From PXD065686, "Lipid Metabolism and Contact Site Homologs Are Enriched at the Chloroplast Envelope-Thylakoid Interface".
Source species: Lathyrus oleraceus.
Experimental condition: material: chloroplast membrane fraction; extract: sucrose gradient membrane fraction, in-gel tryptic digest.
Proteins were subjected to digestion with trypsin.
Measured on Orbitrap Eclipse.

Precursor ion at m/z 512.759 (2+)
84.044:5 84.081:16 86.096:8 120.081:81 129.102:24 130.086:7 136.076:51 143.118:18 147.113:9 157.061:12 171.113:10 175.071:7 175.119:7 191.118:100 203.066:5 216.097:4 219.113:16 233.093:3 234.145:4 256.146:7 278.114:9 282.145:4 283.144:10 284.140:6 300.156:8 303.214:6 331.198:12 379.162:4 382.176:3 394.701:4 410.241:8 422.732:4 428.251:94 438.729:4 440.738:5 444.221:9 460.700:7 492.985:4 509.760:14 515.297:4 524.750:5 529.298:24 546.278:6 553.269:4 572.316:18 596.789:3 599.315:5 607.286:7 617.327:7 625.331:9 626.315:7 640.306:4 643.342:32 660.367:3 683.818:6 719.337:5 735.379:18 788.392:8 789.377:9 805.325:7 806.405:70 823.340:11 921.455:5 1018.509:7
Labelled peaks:
y1	147.113
y2	234.145
y3	331.198
y4	428.251
y5	529.298
y6	643.342
y7	806.405
b2	219.113
b3	382.176
y1-H2O	129.102
y1-NH3	130.086
y4-H2O	410.241
y5-H2O 2+	256.146
y6-H2O	625.331
y6-NH3	626.315
y7-H2O	788.392
y7-NH3	789.377
y7-H2O 2+	394.701
a2	191.118
internal-NT	216.097
internal-YN	278.114
internal-PPS	282.145
internal-YNT	379.162
imm. K-NH3	84.081
imm. F	120.081
imm. Y	136.076
Likeliest peptide: AFYNTPPSK [very high]
Calculated mass: 1023.5025 Da | Explained intensity: 69% | Bonds covered: 7 of 8 | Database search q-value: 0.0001 | Neutral mass: 1023.503 Da